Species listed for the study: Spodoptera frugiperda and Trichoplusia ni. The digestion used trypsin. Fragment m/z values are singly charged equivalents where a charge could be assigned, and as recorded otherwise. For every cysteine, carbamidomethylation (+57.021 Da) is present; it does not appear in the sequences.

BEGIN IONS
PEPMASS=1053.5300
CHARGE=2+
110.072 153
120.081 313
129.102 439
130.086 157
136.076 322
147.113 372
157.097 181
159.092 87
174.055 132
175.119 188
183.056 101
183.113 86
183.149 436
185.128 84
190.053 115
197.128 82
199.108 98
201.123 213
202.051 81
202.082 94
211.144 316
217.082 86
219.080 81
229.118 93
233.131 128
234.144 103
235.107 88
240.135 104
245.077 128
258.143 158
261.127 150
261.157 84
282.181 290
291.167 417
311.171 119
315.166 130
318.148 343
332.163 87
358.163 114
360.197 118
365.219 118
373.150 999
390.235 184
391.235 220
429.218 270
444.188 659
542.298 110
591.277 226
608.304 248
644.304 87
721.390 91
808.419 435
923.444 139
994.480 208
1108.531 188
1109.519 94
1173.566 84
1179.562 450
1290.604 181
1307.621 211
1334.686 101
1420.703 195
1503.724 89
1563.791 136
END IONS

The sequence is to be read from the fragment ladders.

The precursor's neutral mass is 2105.045 Da, given m/z 1053.5300 and charge 2+.

y-ion series, C-terminus onward, starting at 19.018 (water plus a proton):
y1 147.113: +128.095 = K
y2 234.144: +87.031 = S
y3 291.167: +57.023 = G
y4 390.235: +99.068 = V
y(n) 608.304: +218.069 = a mass that would fit A + M(+15.99), or M + S
y(n) 721.390: +113.086 = L/I
y(n) 808.419: +87.029 = S
y(n) 923.444: +115.025 = D
y(n) 994.480: +71.036 = A
y(n) 1108.531: +114.051 = N
y(n) 1179.562: +71.031 = A
y(n) 1307.621: +128.059 = Q
y(n) 1420.703: +113.082 = L/I
Intact peptide (MH+) less the final y ion: 685.35 = a gap of unknown composition

b series, read from the N-terminus, beginning at a proton (1.007):
b(n) 157.097: +156.090 = a mass that would fit R, or G + V
b(n) 258.143: +101.046 = T

Given the precursor mass, the b ion at 258.143 and the y ion at 1420.703 break bonds that are 428.21 apart: a gap of unknown composition

Sequence with mass gaps: {156.090}T{428.21}LQANADSL{218.069}VGSK. Mass does not tell L from I, so L stands for either.

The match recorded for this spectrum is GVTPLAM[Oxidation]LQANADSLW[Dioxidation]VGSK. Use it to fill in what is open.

The gap of 156.090 is GV, calculated 156.090.
The gap of 428.21 is PLAM[Oxidation], calculated 428.209.
The gap of 218.069 is W[Dioxidation], calculated 218.069.
The peptide's calculated mass is 2105.046 Da.

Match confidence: 90%
Ion assignments:
* 147.113 = y1
* 234.144 = y2
* 291.167 = y3
* 390.235 = y4
* 608.304 = y5
* 721.390 = y6
* 808.419 = y7
* 923.444 = y8
* 994.480 = y9
* 1108.531 = y10
* 1179.562 = y11
* 1307.621 = y12
* 1420.703 = y13
* 157.097 = b2
* 258.143 = b3
* 130.086 = y1-NH3
* 591.277 = y5-NH3
* 1290.604 = y12-NH3
* 1503.724 = y14-CH4SO
* 240.135 = b3-H2O
* 129.102 = a2
* 282.181 = internal PLA
* 332.163 = internal LAM[Oxidation]
* 429.218 = internal PLAM[Oxidation]
* 542.298 = internal PLAM[Oxidation]L
* 159.092 = immonium W
* 1109.519 = y10+i